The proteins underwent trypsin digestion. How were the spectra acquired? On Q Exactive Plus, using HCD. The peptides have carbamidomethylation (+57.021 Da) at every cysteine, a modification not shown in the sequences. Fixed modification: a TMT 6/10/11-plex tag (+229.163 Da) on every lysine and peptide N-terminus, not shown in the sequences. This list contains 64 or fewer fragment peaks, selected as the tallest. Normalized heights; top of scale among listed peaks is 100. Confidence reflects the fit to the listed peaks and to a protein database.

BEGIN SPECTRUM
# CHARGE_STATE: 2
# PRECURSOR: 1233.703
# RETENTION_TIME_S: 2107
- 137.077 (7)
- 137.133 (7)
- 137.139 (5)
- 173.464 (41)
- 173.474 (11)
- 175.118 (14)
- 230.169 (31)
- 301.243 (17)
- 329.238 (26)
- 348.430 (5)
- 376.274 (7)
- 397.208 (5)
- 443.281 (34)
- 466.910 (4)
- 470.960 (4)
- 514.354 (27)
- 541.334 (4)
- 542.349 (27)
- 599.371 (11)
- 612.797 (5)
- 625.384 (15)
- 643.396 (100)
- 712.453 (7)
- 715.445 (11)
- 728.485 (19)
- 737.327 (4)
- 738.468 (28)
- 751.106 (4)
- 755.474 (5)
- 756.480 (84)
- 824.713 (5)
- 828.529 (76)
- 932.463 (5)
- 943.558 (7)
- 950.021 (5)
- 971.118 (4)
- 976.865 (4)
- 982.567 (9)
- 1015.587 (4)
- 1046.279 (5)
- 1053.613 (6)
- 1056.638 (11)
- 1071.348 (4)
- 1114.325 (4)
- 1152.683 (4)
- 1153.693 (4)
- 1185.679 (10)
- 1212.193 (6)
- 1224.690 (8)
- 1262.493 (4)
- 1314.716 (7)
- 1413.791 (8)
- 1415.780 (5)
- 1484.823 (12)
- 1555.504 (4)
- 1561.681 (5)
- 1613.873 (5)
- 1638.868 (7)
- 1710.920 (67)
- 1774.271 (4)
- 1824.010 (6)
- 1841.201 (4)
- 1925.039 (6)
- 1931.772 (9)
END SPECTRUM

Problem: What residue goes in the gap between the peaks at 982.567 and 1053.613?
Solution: Difference 71.046, in line with alanine (A) (residue mass 71.037).

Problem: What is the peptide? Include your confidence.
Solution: VNVTIPEAVEEIDIGGVTLIR, 99%

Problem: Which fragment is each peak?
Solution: 175.118 (y1) | 230.169 (tag ion) | 301.243 (a1) | 329.238 (b1) | 397.208 (int PEAV) | 443.281 (b2) | 514.354 (a3) | 542.349 (b3) | 625.384 (b4-H2O) | 643.396 (b4) | 715.445 (y7) | 728.485 (a5) | 738.468 (b5-H2O) | 756.480 (b5) | 828.529 (y8) | 943.558 (y9) | 982.567 (b7) | 1053.613 (b8) | 1056.638 (y10) | 1152.683 (b9) | 1153.693 (b9 isotope) | 1185.679 (y11) | 1224.690 (parent-H2O++) | 1314.716 (y12) | 1413.791 (y13) | 1484.823 (y14) | 1613.873 (y15) | 1638.868 (b13) | 1710.920 (y16) | 1824.010 (y17) | 1925.039 (y18)